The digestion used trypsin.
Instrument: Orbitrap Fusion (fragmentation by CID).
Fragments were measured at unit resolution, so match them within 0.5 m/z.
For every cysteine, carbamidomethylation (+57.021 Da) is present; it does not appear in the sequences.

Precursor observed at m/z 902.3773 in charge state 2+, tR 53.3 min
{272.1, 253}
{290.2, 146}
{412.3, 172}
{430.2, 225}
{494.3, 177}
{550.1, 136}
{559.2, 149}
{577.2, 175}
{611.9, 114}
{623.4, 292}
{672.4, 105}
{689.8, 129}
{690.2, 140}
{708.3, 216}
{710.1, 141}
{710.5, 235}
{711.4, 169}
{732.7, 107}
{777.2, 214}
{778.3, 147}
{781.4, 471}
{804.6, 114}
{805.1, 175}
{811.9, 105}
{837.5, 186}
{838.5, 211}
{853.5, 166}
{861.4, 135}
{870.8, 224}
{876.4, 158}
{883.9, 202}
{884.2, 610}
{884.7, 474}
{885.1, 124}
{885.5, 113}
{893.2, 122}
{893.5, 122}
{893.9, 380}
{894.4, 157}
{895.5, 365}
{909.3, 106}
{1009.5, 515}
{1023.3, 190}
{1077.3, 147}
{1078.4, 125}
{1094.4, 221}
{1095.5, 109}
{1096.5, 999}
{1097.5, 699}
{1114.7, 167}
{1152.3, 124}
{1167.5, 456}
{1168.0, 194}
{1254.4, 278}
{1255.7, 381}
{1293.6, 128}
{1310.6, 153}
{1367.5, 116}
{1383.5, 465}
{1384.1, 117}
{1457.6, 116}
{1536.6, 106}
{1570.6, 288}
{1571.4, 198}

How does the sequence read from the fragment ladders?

Precursor neutral mass is 1802.740 Da (m/z 902.3773, charge state 2+).

y ions, from the C-terminus, starting at water plus a proton (19.018):
y ion 494.3: +475.3 = an unresolved gap
y ion 623.4: +129.1 = E
y ion 710.5: +87.1 = S
y ion 781.4: +70.9 = A
y ion 895.5: +114.1 = N
y ion 1009.5: +114.0 = N
y ion 1096.5: +87.0 = S
y ion 1167.5: +71.0 = A
y ion 1383.5: +216.0 = a gap that fits D + T, or E + S (order open)
Step from the final y ion to the whole peptide (MH+): 420.2 = an unresolved gap

Stepping through the b ions from the N-terminus, beginning from a proton (1.007):
b ion 290.2: +289.2 = a gap that fits C(+57.02) + E (order open)
b ion 550.1: +259.9 = a gap that fits E + M, or F + L/I, or L/I + M(+15.99), or P + Y (order open)
b ion 708.3: +158.2 = a gap that fits A + S, or G + T (order open)
b ion 909.3: +201.0 = a gap that fits N + S (order open)
b ion 1023.3: +114.0 = N
b ion 1094.4: +71.1 = A
b ion 1310.6: +216.2 = a gap that fits D + T, or E + S (order open)
b ion 1457.6: +147.0 = a gap consistent with F, or M(+15.99)
b ion 1570.6: +113.0 = L/I
From the final b ion to the full peptide (MH+, water subtracted): 215.1 = a gap that fits K/Q + S, or N + T (order open)

Across the two ladders, b 290.2 to the complement of y 1383.5: 131.1 = M
Across the two ladders, b 550.1 to the complement of y 1383.5: 128.8 = E
Across the two ladders, b 550.1 to the complement of y 1167.5: 87.2 = S

These steps get as far as [gap 289.2]MESASNNASE[gap 147.0]L[gap 215.1], leaving the gaps open. L stands for leucine or isoleucine, which have the same mass.

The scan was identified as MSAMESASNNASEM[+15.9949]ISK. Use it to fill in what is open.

289.2 = MSA (calculated 289.110)
147.0 = M[+15.9949] (calculated 147.035)
215.1 = SK (calculated 215.127)
Total: 1802.748 Da calculated, 1802.740 Da from the precursor.

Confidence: 99%
Peak annotations: 494.3 y4 | 623.4 y5 | 710.5 y6 | 781.4 y7 | 895.5 y8 | 1009.5 y9 | 1096.5 y10 | 1167.5 y11 | 1383.5 y13 | 290.2 b3 | 550.1 b5 | 708.3 b7 | 909.3 b9 | 1023.3 b10 | 1094.4 b11 | 1310.6 b13 | 1457.6 b14 | 1570.6 b15 | 272.1 b3-H2O | 690.2 b7-H2O | 777.2 b8-H2O | 1077.3 b11-NH3 | 893.5 precursor-H2O++ | 1095.5 b11 isotope | 1097.5 y10 isotope | 1571.4 b15 isotope